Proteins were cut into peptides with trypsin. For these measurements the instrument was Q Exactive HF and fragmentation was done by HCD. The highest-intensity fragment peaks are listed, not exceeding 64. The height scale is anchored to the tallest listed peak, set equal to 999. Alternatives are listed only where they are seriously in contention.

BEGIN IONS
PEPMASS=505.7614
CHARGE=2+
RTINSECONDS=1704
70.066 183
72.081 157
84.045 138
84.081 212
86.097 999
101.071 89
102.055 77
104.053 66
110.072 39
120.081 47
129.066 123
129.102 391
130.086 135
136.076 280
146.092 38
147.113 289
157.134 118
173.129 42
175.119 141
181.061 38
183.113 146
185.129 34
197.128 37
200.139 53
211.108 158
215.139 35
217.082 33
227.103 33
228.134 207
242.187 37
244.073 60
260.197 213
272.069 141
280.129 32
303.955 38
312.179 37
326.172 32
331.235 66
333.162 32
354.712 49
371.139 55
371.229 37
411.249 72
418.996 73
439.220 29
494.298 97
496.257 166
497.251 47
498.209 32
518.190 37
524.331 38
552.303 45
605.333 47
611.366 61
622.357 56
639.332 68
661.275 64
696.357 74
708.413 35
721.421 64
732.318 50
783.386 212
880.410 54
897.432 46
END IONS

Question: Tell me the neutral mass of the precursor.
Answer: A neutral mass of 1009.508 Da follows from (m/z − 1.00728) × 2.

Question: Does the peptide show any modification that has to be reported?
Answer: Modifications to report: none.

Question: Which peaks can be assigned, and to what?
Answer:
m/z 147.113: y1 +K
m/z 260.197: y2 +L
m/z 552.303: y4 +YE
m/z 639.332: y5 +S
m/z 696.357: y6 +G
m/z 783.386: y7 +S
m/z 897.432: y8 +N
m/z 228.134: b2 +LN
m/z 129.102: y1-H2O
m/z 130.086: y1-NH3
m/z 242.187: y2-H2O
m/z 371.229: y3-H2O
m/z 880.410: y8-NH3
m/z 211.108: b2-NH3
m/z 200.139: a2
m/z 497.251: precursor-NH3^2
m/z 84.045: imm(E-H2O)
m/z 84.081: imm(K-NH3)
m/z 86.097: imm(L/I)
m/z 102.055: imm(E)
m/z 136.076: imm(Y)

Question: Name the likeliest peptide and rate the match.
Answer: LNSGSYELK, probability 0.99
Further peaks fit a co-eluting peptide: QC[+57.0215]VQYALK (2+), giving y3 331.235, y4 494.298, y5 622.357, y6 721.421